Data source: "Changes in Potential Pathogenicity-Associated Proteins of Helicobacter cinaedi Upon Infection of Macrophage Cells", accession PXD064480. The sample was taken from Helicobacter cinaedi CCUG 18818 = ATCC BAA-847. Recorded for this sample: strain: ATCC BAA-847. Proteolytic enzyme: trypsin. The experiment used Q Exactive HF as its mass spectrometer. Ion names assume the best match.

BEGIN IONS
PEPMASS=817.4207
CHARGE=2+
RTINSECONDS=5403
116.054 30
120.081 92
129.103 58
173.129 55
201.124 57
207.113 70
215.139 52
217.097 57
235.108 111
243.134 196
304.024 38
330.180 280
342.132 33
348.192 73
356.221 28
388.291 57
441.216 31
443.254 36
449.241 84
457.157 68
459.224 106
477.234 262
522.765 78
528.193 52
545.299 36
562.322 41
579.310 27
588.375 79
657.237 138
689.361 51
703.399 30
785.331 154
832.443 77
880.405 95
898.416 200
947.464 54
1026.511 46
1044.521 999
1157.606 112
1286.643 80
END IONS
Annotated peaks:
1044.521 → y9
330.180 → b3-H2O
477.234 → b4
243.134 → internal IE
657.237 → internal PDEDAE
1157.606 → y10
235.108 → b2
459.224 → b4-H2O
120.081 → imm(F)
449.241 → a4
1286.643 → y11
588.375 → y5
522.765 → y9++
832.443 → y7
348.192 → b3
207.113 → a2
457.157 → internal PDED
129.103 → y1-H2O
201.124 → internal SI
217.097 → b2-H2O
388.291 → y3
173.129 → internal SI-CO
947.464 → y8
215.139 → internal IE-CO
528.193 → internal PDEDA
1026.511 → y9-H2O
342.132 → internal PDE
703.399 → y6
356.221 → internal IEI
579.310 → y10++
Top hit: FSIEIPDEDAEKIK 0.99
Mods: none; Theoretical neutral mass: 1632.8247 Da; Precursor mass error: +1.3 ppm; Intensity explained: 83%; Cleavages seen: 9 of 13; Protein match: Acyl carrier protein (acpP, A0ABN0BBZ6); Location: 50-63; Protein's organism: Helicobacter cinaedi; Observed mass: 1632.827 Da; Order taken from the database: F1-S2, A10-E11, K12-K14